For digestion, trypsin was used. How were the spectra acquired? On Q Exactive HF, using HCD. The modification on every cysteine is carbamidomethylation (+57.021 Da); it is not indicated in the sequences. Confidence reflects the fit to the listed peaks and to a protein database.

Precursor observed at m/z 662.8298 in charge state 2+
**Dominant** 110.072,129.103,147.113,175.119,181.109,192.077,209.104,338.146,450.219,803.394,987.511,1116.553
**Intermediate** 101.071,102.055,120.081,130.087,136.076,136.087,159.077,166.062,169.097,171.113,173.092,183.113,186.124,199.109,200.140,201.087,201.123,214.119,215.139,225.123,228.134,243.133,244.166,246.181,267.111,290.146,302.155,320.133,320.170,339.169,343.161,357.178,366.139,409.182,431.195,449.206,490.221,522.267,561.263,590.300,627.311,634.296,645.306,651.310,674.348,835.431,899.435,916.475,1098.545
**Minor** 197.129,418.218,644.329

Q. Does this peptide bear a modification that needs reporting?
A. None.

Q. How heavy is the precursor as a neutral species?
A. That works out to 1323.645 Da: (m/z − 1.00728) × 2.

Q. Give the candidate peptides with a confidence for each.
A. AHEALELAAEDR [0.99]

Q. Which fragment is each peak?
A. 209.104 b2, 1116.553 y10, 338.146 b3, 175.119 y1, 987.511 y9, 110.072 immonium H, 181.109 a2, 803.394 y7, 916.475 y8, 267.111 int(HE), 674.348 y6, 409.182 b4, 290.146 y2, 627.311 y11++, 561.263 y5, 102.055 immonium E, 522.267 b5, 215.139 int(LE-CO), 243.133 int(LE), 320.133 b3-H2O, 835.431 b8, 173.092 int(EA-CO), 225.123 int(LE-H2O), 490.221 y4, 1098.545 y10-H2O, 201.087 int(EA), 651.310 b6, 418.218 b8++

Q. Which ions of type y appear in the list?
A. y1, y2, y4, y5, y6, y7, y8, y9, y10 and y11.

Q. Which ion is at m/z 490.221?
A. The ion y4 accounts for m/z 490.221: the last 4 residues (AEDR), charge 1+.